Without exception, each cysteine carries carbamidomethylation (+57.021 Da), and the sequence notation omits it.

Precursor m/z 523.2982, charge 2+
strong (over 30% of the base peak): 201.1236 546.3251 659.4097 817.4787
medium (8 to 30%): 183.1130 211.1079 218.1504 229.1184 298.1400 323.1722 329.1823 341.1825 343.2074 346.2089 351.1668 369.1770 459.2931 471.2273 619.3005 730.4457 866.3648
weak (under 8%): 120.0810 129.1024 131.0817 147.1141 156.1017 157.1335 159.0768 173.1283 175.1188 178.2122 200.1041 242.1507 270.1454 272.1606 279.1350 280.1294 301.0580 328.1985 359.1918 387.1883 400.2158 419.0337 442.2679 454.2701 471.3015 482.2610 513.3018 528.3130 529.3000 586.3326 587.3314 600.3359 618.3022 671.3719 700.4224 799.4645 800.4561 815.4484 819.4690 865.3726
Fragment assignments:
| m/z | ion |
|---|---|
| 129.1024 | y1-H2O+ |
| 131.0817 | int(SA-CO) |
| 147.1141 | y1+ |
| 159.0768 | int(SA) |
| 200.1041 | int(QA) |
| 201.1236 | a2+ |
| 211.1079 | b2-H2O+ |
| 218.1504 | y2+ |
| 229.1184 | b2+ |
| 242.1507 | int(LQ) |
| 272.1606 | int(SAI) |
| 298.1400 | b3-H2O+ |
| 328.1985 | y3-H2O+ |
| 329.1823 | y3-NH3+ |
| 346.2089 | y3+ |
| 359.1918 | a4+ |
| 369.1770 | b4-H2O+ |
| 387.1883 | b4+ |
| 442.2679 | y4-NH3+ |
| 459.2931 | y4+ |
| 482.2610 | b5-H2O+ |
| 528.3130 | y5-H2O+ |
| 529.3000 | y5-NH3+ |
| 546.3251 | y5+ |
| 659.4097 | y6+ |
| 730.4457 | y7+ |
| 799.4645 | y8-H2O+ |
| 800.4561 | y8-NH3+ |
| 817.4787 | y8+ |
First choice: EVSAISLQAK
Certainty: 0.99
Molecular formula: C45H80N12O16; Calculated mass: 1044.5815 Da; Mass error: +0.3 ppm; Backbone bonds with an ion: 8 of 9; Species: Trichoplusia ni; Precursor neutral mass: 1044.582 Da

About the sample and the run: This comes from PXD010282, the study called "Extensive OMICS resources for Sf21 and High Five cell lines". Species listed for the study: Spodoptera frugiperda and Trichoplusia ni. Recorded for this sample: strain: High Five; material: cells; extract: tryptic peptides, high pH reversed-phase prefractionated; method: MaxQuant Andromeda peak list, HCD FTMS. Enzymatic digestion was performed using trypsin. Peaks come from MaxQuant's processed lists, in which most multiply charged fragments are given as 1+.